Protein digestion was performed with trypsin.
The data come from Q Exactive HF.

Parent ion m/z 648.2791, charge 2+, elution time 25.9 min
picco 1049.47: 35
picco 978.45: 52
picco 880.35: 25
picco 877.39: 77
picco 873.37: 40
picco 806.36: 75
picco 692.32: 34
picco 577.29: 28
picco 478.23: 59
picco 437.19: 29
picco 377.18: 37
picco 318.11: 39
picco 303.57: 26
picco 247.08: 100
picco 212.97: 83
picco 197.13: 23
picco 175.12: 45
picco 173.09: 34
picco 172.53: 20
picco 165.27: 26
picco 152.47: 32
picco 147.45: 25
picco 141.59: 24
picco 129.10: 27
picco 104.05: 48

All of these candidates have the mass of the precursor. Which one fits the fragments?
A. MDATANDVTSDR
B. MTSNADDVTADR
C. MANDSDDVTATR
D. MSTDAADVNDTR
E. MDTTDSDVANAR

MDATANDVTSDR, choice A.

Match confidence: very strong
Marked peaks: 104.05 is immonium M; 173.09 is internal-AT; 175.12 is y(1); 247.08 is b(2); 318.11 is b(3); 377.18 is y(3); 478.23 is y(4); 577.29 is y(5); 692.32 is y(6); 806.36 is y(7); 877.39 is y(8); 978.45 is y(9); 1049.47 is y(10)